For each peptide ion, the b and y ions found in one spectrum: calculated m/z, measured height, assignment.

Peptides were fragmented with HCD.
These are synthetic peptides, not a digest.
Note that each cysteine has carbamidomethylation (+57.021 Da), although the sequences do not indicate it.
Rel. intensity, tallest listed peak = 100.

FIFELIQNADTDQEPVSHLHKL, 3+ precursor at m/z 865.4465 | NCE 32
260.20	35	y2
261.16	96	b2
397.26	22	y3
408.23	14	b3
510.34	8	y4
537.27	48	b4
650.35	13	b5
702.37	25	y12++
734.43	31	y6
759.88	10	y13++
852.42	35	y15++
916.45	29	y16++
930.55	100	y8
972.99	51	y17++
1029.53	39	y18++
1094.06	26	y19++
1167.59	38	y20++
1168.07	58	b20++
1302.68	10	y11
1403.73	24	y12
1518.75	12	y13

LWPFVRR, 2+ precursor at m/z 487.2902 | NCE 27
175.12	14	y1
300.17	18	b2
337.71	100	y5++
430.75	15	y6++
577.36	3	y4
674.41	52	y5
799.46	7	b6

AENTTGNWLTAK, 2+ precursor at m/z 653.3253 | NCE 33
147.11	27	y1
201.09	100	b2
218.15	33	y2
315.13	20	b3
319.20	76	y3
416.18	9	b4
432.28	39	y4
445.74	2	y8++
618.36	22	y5
732.40	15	y6
789.43	98	y7
874.37	1	b8
890.47	85	y8
987.45	1	b9
991.52	35	y9
1105.56	36	y10